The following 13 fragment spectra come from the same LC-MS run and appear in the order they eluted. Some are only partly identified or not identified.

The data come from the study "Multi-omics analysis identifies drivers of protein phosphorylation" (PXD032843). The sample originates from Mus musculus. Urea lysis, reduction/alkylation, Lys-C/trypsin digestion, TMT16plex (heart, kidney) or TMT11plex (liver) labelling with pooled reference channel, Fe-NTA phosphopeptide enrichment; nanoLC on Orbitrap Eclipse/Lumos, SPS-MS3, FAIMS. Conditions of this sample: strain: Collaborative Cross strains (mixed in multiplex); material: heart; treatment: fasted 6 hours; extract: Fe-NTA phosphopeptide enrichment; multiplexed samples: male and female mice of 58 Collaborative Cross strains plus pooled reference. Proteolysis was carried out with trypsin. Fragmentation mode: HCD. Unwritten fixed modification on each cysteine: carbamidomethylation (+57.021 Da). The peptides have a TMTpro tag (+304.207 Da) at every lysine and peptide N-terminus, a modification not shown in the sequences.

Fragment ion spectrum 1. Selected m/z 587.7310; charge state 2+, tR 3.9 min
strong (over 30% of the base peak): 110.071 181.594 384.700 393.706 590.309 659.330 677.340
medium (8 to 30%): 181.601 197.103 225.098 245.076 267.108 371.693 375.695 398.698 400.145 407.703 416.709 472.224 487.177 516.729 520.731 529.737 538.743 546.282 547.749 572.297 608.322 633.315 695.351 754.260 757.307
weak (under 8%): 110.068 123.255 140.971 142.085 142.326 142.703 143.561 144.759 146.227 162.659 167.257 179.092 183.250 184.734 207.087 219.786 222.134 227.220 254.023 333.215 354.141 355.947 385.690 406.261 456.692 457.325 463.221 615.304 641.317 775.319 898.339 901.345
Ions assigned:
110.071	immonium H
245.076	y2-H2O
354.141	int(SHE)
400.145	y3
406.261	b1
407.703	b5-H3PO4^2
456.692	b5^2
472.224	b6-H3PO4^2
487.177	y4
538.743	prec-H3PO4^2
590.309	b3-H3PO4
677.340	b4-H3PO4
757.307	b4-H2O
775.319	b4
Peptide call: TS(+79.97)DSHED
Conf.: 0.75
Lower-ranked matches: TSDS(+79.97)HED (0.20)
These differ only in where the modification sits.

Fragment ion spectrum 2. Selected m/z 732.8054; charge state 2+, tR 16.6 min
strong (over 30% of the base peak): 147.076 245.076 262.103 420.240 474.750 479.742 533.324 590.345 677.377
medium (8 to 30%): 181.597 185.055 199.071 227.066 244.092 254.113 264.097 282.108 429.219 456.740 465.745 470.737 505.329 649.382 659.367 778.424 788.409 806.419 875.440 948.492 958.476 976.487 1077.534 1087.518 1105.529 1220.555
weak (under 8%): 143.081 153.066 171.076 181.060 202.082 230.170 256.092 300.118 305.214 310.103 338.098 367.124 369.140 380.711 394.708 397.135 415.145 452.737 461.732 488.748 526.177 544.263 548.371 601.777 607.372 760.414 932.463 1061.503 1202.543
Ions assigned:
147.076	y1
244.092	y2-H2O
245.076	y2-NH3
262.103	y2
305.214	whole tag
420.240	b1
505.329	a2
533.324	b2
590.345	b3
649.382	a4
659.367	b4-H2O
677.377	b4
778.424	a5
788.409	b5-H2O
806.419	b5
875.440	b6-H3PO4
976.487	b7-H3PO4
1105.529	b8-H3PO4
1220.555	b9-H3PO4
Peptide call: DIGSES(+79.97)TEDQ
Conf.: 0.85
Lower-ranked matches: DIGSEST(+79.97)EDQ (0.15)
These differ only in where the modification sits.
PTMs: phosphorylation on S6 | Monoisotopic mass: 1463.5990 Da | Intensity explained: 61% | Bonds covered: 7 of 9

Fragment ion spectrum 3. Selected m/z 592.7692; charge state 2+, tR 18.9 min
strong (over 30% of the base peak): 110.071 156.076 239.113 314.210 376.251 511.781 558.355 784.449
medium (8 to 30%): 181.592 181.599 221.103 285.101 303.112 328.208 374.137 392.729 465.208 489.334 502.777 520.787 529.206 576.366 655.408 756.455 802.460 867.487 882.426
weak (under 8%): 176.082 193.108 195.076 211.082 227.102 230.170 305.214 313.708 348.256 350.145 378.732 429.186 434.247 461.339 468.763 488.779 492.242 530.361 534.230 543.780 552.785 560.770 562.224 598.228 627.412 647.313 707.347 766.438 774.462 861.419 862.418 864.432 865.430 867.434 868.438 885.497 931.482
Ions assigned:
110.071	immonium H
156.076	y1
227.102	int(PE)
239.113	y2-CH4SO
285.101	y2-H2O
303.112	y2
305.214	whole tag
348.256	a1
374.137	int(PEM(+15.99))
376.251	b1
461.339	a2
465.208	y4-CH4SO
489.334	b2
529.206	y4
543.780	prec-H3PO4^2
558.355	b3-H3PO4
560.770	prec-CH4SO^2
598.228	y5-H3PO4
655.408	b4-H3PO4
784.449	b5-H3PO4
882.426	b5
931.482	b6-H3PO4
Peptide call: ALS(+79.97)PEM(+15.99)H
Conf.: 0.99
PTMs: phosphorylation on S3 and oxidation on M6 | Monoisotopic mass: 1183.5269 Da | Intensity explained: 55% | Bonds covered: 5 of 6 | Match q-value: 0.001

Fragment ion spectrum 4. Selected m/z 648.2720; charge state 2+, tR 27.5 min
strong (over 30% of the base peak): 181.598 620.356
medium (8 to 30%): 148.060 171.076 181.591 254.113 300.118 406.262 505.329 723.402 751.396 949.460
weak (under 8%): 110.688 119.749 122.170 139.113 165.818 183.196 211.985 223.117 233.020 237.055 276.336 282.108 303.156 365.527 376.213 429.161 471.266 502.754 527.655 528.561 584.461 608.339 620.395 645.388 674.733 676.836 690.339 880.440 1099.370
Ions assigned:
148.060	y1
406.262	b1
505.329	b2
620.356	b3
723.402	a4
751.396	b4
880.440	b5
949.460	b6-H3PO4
Peptide call: TVDMES(+79.97)TE
Conf.: 0.80
Lower-ranked matches: TVDMEST(+79.97)E (0.15)
These differ only in where the modification sits.

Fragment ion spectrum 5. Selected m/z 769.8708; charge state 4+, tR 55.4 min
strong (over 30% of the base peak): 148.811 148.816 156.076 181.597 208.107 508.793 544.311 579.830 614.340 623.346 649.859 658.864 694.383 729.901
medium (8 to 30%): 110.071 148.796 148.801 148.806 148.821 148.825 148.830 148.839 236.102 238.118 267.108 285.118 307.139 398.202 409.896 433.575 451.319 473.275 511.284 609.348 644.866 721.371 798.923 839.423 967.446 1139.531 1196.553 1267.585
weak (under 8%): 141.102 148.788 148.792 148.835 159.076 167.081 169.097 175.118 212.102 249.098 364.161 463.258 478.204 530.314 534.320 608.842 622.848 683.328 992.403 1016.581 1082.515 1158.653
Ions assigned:
110.071	immonium H
141.102	int(PA-CO)
156.076	y1
159.076	int(AS)
169.097	int(PA)
267.108	y2-H2O
285.118	y2
398.202	y3
473.275	b7^2
508.793	b8^2
511.284	y4
544.311	b9^2
579.830	b10^2
614.340	b11-H2O^2
623.346	b11^2
649.859	b12-H2O^2
658.864	b12^2
694.383	b13^2
729.901	b14^2
839.423	y7
1016.581	b8
1082.515	y10
1139.531	y11
1158.653	b10
1196.553	y12
1267.585	y13
Peptide call: RPAASSAAAASAAASS(+79.97)PAGGGGEAQELLEH
Conf.: 0.85
Lower-ranked matches: RPAASSAAAASAAAS(+79.97)SPAGGGGEAQELLEH (0.15)
These differ only in where the modification sits.
PTMs: phosphorylation on S16 | Monoisotopic mass: 3075.4583 Da | Intensity explained: 66% | Bonds covered: 17 of 29

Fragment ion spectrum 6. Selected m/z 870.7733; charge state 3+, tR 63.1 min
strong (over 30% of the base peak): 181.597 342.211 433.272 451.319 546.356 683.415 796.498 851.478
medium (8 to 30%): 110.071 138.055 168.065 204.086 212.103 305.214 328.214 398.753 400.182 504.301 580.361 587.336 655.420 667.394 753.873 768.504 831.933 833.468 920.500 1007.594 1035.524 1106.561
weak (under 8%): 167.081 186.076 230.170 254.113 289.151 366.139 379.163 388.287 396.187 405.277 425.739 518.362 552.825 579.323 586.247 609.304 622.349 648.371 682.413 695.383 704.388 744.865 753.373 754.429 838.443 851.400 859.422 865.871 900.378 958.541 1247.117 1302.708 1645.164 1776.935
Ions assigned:
110.071	immonium H
212.103	int(PN)
305.214	whole tag
342.211	b3^2
396.187	int(PNPS)
398.753	b4^2
400.182	int(PSSQ)
405.277	a1
433.272	b1
451.319	y1
504.301	b6^2
518.362	a2
546.356	b2
552.825	b7^2
580.361	y2
586.247	int(PSSQAD)
587.336	b8-H2O^2
655.420	a3
667.394	y3
683.415	b3
753.373	y12-H3PO4^2
753.873	y12-H3PO4^2+i
754.429	y4
768.504	a4
796.498	b4
833.468	y5-H2O
851.478	y5
920.500	y6-H3PO4
1007.594	b6
1035.524	y7-H3PO4
1106.561	y8-H3PO4
Peptide call: QLHLPNPSSQADS(+79.97)PSSEK
Conf.: 0.99
PTMs: phosphorylation on S13 | Monoisotopic mass: 2609.2984 Da | Intensity explained: 70% | Bonds covered: 11 of 17

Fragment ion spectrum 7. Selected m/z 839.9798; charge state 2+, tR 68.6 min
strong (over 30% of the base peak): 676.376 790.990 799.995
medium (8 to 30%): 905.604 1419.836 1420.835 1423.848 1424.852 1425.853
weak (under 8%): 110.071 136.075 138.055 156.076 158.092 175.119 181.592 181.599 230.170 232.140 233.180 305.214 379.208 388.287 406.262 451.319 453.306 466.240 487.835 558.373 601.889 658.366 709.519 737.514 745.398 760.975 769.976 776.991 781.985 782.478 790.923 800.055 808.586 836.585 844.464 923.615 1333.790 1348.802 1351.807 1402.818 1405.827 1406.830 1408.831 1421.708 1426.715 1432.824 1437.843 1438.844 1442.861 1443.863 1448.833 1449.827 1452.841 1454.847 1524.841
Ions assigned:
158.092	y1-NH3
175.119	y1
232.140	y2
305.214	whole tag
379.208	y3
466.240	y4
558.373	b5-H3PO4^2
601.889	b6-H3PO4^2
658.366	y6-H2O
676.376	y6
709.519	a1
737.514	b1
745.398	y7-H3PO4
790.990	prec-H3PO4^2
808.586	a2
836.585	b2
844.464	y8-H3PO4
905.604	b3-H3PO4
Peptide call: KVS(+79.97)PLSFGR
Conf.: 0.99
PTMs: phosphorylation on S3 | Monoisotopic mass: 1677.9464 Da | Intensity explained: 46% | Bonds covered: 7 of 8 | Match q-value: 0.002

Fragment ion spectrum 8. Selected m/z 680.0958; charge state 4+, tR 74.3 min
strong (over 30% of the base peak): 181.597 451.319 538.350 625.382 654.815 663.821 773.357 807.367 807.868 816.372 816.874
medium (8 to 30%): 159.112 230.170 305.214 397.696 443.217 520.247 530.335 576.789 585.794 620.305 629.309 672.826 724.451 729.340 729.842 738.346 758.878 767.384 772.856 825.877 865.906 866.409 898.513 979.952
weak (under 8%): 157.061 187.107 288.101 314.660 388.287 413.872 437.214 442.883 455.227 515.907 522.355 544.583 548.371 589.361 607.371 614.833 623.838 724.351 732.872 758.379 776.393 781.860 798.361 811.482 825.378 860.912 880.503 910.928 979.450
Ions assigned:
159.112	int(SV-CO)
187.107	int(SV)
305.214	whole tag
314.660	b2^2
397.696	b4-H2O^2
451.319	y1
520.247	b7-H2O^2
530.335	b2-H3PO4
538.350	y2
576.789	b8-H2O^2
585.794	b8^2
607.371	y3-H2O
620.305	b9-H2O^2
623.838	b10-H3PO4^2
625.382	y3
629.309	b9^2
663.821	b10-H2O^2
672.826	b10^2
724.451	y4
729.340	b11-H2O^2
729.842	b11-H2O^2+i
732.872	b12-H3PO4^2
738.346	b11^2
772.856	b12-H2O^2
773.357	b12-H2O^2+i
776.393	b13-H3PO4^2
781.860	b12^2
811.482	y5
816.372	b13-H2O^2
816.874	b13-H2O^2+i
825.378	b13^2
825.877	b13^2+i
865.906	b14-H2O^2
866.409	b5-NH3
880.503	y6-H2O
898.513	y6
Peptide call: RS(+79.97)PSASSLSSMSSVASSVSSK
Conf.: 0.65
Lower-ranked matches: RSPSASS(+79.97)LSSMSSVASSVSSK (0.15); RSPSAS(+79.97)SLSSMSSVASSVSSK (0.10); RSPS(+79.97)ASSLSSMSSVASSVSSK (0.05)
These differ only in where the modification sits.

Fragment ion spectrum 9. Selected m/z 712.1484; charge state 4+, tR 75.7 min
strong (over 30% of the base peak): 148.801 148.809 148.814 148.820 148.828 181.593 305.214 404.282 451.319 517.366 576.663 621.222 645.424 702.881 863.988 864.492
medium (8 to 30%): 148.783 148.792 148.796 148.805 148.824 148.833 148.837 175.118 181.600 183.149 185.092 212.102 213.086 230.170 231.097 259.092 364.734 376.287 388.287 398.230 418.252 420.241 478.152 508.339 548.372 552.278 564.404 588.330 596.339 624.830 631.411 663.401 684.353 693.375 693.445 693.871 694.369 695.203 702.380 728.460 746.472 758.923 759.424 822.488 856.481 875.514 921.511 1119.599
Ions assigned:
175.118	y1
305.214	whole tag
376.287	a1
404.282	b1
418.252	y3
517.366	b2
596.339	y7^2
645.424	b3
693.375	y9-H2O^2
693.871	y9-NH3^2
694.369	y9-NH3^2+i
702.380	y9^2
702.881	y9^2+i
728.460	b4-H2O
746.472	b4
758.923	y10^2
759.424	y10^2+i
863.988	y12^2
864.492	y12^2+i
875.514	b5
Peptide call: VLQTEENPLLPDEKPDRSR selected as M+1
Conf.: 0.95
PTMs: only the fixed ones | Monoisotopic mass: 2843.5638 Da | Intensity explained: 36% | Bonds covered: 11 of 18

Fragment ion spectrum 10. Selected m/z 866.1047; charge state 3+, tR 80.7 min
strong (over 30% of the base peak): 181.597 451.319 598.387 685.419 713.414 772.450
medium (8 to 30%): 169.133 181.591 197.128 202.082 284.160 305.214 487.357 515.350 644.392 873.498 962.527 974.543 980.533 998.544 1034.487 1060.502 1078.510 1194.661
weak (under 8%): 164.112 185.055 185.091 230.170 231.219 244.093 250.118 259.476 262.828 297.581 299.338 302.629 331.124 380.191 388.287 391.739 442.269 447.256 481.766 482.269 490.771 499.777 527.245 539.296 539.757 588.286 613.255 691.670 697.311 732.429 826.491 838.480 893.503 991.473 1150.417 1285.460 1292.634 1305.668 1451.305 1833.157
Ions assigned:
169.133	int(PV-CO)
185.091	int(SP)
197.128	int(PV)
202.082	int(SN)
244.093	int(NE)
284.160	int(SPV)
305.214	whole tag
331.124	int(SNE)
451.319	y1
487.357	a2
515.350	b2
527.245	int(PVSNE)
598.387	y2
644.392	b3
685.419	y3
713.414	b4-H3PO4
772.450	y4
873.498	y5
974.543	y6
991.473	b6-H2O
998.544	b7-H3PO4
1078.510	b7-H2O
1194.661	b9-H3PO4
1292.634	b9
Peptide call: PLES(+79.97)PTSPVSNETTSSFK
Conf.: 0.98
PTMs: phosphorylation on S4 | Monoisotopic mass: 2595.2966 Da | Intensity explained: 55% | Bonds covered: 9 of 17 | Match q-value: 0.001

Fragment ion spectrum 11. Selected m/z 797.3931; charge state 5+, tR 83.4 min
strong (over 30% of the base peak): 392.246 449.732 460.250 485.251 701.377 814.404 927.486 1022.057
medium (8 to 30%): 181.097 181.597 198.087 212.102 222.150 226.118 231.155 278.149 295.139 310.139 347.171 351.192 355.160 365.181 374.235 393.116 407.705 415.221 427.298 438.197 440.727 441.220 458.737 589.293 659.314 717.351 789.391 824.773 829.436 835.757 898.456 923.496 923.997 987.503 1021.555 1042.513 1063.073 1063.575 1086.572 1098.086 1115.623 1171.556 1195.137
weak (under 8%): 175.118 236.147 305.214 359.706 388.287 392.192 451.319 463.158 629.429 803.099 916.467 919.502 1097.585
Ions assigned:
175.118	y1
212.102	int(PN)
226.118	int(PQ)
305.214	whole tag
310.139	int(PPD)
355.160	int(PQE)
392.246	b1
393.116	int(PNT(+79.97))
407.705	y7^2
438.197	int(PPDQ)
460.250	y4
463.158	int(T(+79.97)PPS)
589.293	y5
629.429	int(PVK)
701.377	b4
717.351	y6
814.404	y7
829.436	b5
898.456	b6-H2O
916.467	b6
923.496	y13^2
923.997	y13^2+i
927.486	y8
987.503	b7
1021.555	y15^2
1022.057	y15^2+i
1042.513	y9
1063.073	y16-H3PO4^2
1063.575	y16-H3PO4^2+i
1086.572	b8
1171.556	y10
Peptide call: SPPDQSAVPNT(+79.97)PPST(+79.97)PVKLEEDLPQEPTSR selected as M+1
Conf.: 0.65
Lower-ranked matches: SPPDQSAVPNTPPS(+79.97)T(+79.97)PVKLEEDLPQEPTSR selected as M+1 (0.30); SPPDQSAVPNT(+79.97)PPS(+79.97)TPVKLEEDLPQEPTSR selected as M+1 (0.05)
These differ only in where the modification sits.

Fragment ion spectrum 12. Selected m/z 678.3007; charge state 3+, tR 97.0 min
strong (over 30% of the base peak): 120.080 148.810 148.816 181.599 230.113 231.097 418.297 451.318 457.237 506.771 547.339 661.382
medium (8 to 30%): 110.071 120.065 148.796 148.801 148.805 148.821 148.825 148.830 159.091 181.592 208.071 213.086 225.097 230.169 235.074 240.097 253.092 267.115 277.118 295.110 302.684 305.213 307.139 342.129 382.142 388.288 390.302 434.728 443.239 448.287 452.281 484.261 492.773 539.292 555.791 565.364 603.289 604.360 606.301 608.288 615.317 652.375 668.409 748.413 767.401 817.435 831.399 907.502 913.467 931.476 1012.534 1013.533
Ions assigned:
120.065	y1
120.080	immonium F
230.113	y2-H2O
231.097	y2-NH3
305.213	whole tag
382.142	int(FSM(+15.99))
390.302	a1
418.297	b1
547.339	b2
604.360	b3
661.382	b4
748.413	b5
817.435	b6-H3PO4
931.476	b7-H3PO4
Peptide call: IEGGSS(+79.97)NVFSM(+15.99)FEQT
Conf.: 0.80
Lower-ranked matches: IEGGSSNVFS(+79.97)M(+15.99)FEQT (0.15)
These differ only in where the modification sits.

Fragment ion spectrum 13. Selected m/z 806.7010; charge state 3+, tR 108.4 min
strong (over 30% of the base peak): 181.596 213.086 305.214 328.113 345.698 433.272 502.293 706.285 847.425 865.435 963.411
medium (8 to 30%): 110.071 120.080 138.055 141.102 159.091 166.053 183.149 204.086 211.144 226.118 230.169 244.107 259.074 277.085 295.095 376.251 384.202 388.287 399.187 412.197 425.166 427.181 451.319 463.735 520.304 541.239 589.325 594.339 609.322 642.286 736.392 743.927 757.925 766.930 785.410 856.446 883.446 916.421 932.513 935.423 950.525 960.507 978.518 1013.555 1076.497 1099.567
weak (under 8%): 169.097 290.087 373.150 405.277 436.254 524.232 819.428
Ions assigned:
120.080	immonium F
159.091	immonium W
166.053	y1
226.118	int(PAG)
277.085	y2-H2O
295.095	y2
305.214	whole tag
328.113	int(PDD)
373.150	int(GWE)
405.277	a1
412.197	int(PAGW)
427.181	int(PDDV)
433.272	b1
436.254	int(PLPAG)
502.293	b2-H2O
520.304	b2
524.232	int(PDDVP)
541.239	int(PAGWE)
589.325	b3-H3PO4
642.286	y6-CH4SO
706.285	y6
736.392	b4-H3PO4
865.435	b5-H3PO4
916.421	y8
935.423	a5
963.411	b5
978.518	b6-H3PO4
1076.497	b6
Peptide call: QSS(+79.97)FEIPDDVPLPAGWEM(+15.99)
Conf.: 0.90
Lower-ranked matches: QS(+79.97)SFEIPDDVPLPAGWEM(+15.99) (0.05)
These differ only in where the modification sits.
PTMs: phosphorylation on S3 and oxidation on M18 | Monoisotopic mass: 2417.0823 Da | Intensity explained: 52% | Bonds covered: 8 of 17 | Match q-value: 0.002